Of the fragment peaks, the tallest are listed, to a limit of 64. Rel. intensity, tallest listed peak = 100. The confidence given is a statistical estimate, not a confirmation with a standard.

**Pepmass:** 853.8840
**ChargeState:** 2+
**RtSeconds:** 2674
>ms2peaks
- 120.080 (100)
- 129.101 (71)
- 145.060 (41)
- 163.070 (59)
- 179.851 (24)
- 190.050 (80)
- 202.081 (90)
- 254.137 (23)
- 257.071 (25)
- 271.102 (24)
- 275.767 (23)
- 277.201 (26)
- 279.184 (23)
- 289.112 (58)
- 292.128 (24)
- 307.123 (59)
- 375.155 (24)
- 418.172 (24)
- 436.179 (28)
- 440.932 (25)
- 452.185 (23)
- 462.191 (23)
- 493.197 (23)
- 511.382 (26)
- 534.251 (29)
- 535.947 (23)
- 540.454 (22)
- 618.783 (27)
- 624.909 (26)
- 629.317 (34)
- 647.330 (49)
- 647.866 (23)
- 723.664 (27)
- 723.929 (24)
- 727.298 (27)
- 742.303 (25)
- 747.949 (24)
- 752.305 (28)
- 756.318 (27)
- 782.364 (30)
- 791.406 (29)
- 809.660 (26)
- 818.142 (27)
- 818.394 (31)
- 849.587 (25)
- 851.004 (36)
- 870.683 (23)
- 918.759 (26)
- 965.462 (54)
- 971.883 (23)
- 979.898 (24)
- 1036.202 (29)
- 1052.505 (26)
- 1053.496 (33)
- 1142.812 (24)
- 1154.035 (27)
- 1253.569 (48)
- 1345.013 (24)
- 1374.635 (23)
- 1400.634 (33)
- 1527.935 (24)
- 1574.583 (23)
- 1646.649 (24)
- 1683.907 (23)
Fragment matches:
163.070	y2+ +GS
307.123	y4+ +SG
742.303	y9+
534.251	b6+
647.330	b7+ +L
818.394	b10+ +GGG
965.462	b11+ +F
1253.569	b15+
1400.634	b16+ +F
145.060	y2-H2O+
202.081	y3-H2O+
289.112	y4-H2O+
436.179	y5-H2O+
493.197	y6-H2O+
629.317	b7-H2O+
292.128	internal GFS
120.080	F immonium
Suggested sequence: SSSKGSLGGGFSSGGFSGGS
How sure: high, 90%
PTMs: none
Elemental formula: C70H107N21O29
Intensity explained: 38%
Cleavages seen: 7 of 19
Species: Homo sapiens

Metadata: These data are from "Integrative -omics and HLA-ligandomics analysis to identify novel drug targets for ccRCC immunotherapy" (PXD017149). Sample source (organism): Homo sapiens. Recorded for this sample: material: tumor tissue; clinical group: clear cell renal cell carcinoma; extract: HLA class II peptides (Tü39 and L243 immunoprecipitation). Proteolytic digestion was not part of the sample preparation. Acquisition details: instrument LTQ Orbitrap, fragmentation HCD.